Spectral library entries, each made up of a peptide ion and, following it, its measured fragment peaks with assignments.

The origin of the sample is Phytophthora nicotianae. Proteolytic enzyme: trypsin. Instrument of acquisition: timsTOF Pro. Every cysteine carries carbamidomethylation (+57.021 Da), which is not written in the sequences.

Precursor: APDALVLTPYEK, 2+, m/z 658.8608
284.125 73 b3
355.163 82 b4
397.210 25 internal-PDAL
408.184 15
439.220 15 y3
440.254 71 a5
468.247 86 b5
536.273 174 y4
539.328 92
567.316 121 b6
581.330 14
610.340 19
614.320 24
637.323 207 y5
639.328 20
651.308 19
652.396 32
662.388 14 b7-H2O
680.402 79 b7
692.403 13
710.413 15
750.406 428 y6
763.409 19
781.453 34 b8
845.510 20
849.475 473 y7
918.491 13
962.559 262 y8
969.571 27
991.550 59
1033.593 60 y9
1034.635 18
1037.483 13
1134.546 15
1148.636 82
1236.625 31
1245.684 470 y11
1298.716 51
1316.715 999 parent
1363.856 20
Posterior probability: 99%

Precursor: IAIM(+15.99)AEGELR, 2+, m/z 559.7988
261.130 49
288.200 65 y2
332.164 65 internal-AIM(+15.99)
411.194 107 y7(2+)
417.245 27 y3
445.249 66 b4
452.303 22
474.265 221 y4
494.676 24
503.261 49 y9(2+)
527.796 40 parent-CH4SO(2+)
528.302 106
551.796 32
585.310 30 y5-H2O
603.318 437 y5
657.332 33 y6-NH3
674.349 822 y6
730.366 22
733.371 37
740.347 38
742.344 25
745.413 35
757.384 312 y7-CH4SO
764.389 23
775.461 22
801.453 28
803.370 40 y7-H2O
804.363 38 y7-NH3
821.384 999 y7
823.396 38
831.388 39 b8
870.473 249 y8-CH4SO
916.462 21 y8-H2O
934.469 767 y8
941.512 133 y9-CH4SO
951.464 32
988.501 22
1005.506 225 y9
1099.624 33
1118.592 578 parent
Posterior probability: 99%

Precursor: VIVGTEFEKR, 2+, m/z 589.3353
213.162 11 b2
304.173 12
405.216 11 y6(2+)
432.263 12 y3
474.255 13 y8-H2O(2+)
474.756 25
486.262 11
579.326 78 y4
605.426 15
708.373 92 y5
788.427 18
806.456 64
809.419 132 y6
848.440 59 y7-H2O
866.438 600 y7
877.475 19
934.512 52
947.494 42 y8-H2O
965.510 999 y8
1078.589 151 y9
1159.652 29
1177.664 668 parent
Posterior probability: 99%

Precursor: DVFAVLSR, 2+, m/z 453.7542
215.110 26
246.129 13
325.816 13
339.644 18
346.708 21 y6(2+)
348.176 19
362.170 19 b3
374.692 18
375.233 43 y3
385.222 12
403.142 13
403.266 18
420.227 18
427.239 10
429.109 19
431.269 10 internal-FAVL
433.231 58
474.304 343 y4
478.110 12
513.225 16
516.282 14
528.104 17
528.311 20 y5-NH3
545.343 570 y5
554.098 13
556.295 15
600.382 12
649.370 13
672.405 12
675.396 39
680.380 23
685.338 14
692.324 18
692.412 999 y6
695.853 12
700.150 12
717.445 29
741.431 13
778.407 15
802.472 20
Posterior probability: 95%